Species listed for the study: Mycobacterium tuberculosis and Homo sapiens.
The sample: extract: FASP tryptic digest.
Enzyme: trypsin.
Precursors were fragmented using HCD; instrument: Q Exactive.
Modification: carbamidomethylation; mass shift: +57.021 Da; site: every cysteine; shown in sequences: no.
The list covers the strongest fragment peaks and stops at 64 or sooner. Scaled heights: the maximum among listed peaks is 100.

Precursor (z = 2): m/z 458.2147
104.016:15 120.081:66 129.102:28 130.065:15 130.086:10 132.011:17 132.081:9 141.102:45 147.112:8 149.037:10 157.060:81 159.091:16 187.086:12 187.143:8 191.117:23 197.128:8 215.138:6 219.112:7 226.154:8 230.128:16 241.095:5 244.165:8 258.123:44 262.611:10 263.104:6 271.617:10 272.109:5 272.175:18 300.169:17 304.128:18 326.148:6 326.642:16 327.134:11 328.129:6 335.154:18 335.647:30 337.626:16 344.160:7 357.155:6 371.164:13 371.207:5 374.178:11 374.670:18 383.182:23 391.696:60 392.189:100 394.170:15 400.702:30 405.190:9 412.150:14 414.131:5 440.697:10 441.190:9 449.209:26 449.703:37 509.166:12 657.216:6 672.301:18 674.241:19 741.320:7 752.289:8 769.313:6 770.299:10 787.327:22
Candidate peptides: unidentified